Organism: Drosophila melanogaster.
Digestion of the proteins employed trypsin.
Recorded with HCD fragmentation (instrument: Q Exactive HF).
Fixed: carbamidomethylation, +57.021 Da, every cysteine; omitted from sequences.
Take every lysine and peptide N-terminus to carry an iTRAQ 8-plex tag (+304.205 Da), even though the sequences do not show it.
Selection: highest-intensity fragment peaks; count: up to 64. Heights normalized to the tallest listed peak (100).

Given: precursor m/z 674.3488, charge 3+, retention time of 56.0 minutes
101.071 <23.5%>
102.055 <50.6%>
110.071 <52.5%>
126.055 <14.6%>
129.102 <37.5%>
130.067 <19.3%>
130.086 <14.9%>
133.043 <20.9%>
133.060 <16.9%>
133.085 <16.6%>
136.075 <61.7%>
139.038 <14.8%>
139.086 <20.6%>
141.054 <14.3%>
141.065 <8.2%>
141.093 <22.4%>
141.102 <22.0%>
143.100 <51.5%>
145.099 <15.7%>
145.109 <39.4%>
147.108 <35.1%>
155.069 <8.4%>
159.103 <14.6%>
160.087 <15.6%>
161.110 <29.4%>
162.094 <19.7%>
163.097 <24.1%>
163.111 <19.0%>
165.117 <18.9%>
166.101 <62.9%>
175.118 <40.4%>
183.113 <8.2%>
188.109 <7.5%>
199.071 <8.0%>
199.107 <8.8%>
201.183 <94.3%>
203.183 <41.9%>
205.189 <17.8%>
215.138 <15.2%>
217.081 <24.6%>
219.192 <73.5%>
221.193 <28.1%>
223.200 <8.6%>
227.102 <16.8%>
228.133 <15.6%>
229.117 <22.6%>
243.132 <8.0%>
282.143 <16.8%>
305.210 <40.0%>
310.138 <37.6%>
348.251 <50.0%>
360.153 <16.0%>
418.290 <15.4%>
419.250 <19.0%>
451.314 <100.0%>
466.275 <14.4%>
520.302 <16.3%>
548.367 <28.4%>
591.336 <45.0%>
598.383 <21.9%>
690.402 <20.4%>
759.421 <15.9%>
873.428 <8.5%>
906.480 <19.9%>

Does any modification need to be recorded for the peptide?
Nope.

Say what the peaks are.
imm. E 102.055; imm. C(cam) 133.043; intact tag 305.210; b1 419.250; y1 451.314; b2 520.302; b3 591.336; y2 598.383; b4 690.402; b5-H2O 759.421; y4 873.428; b6 906.480

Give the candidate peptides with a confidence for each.
- NTAVSELEDCFK 0.90

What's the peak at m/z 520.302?
Peak at m/z 520.302, assigned b2: the first 2 residues (NT), charge 1+.

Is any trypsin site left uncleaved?
It has none.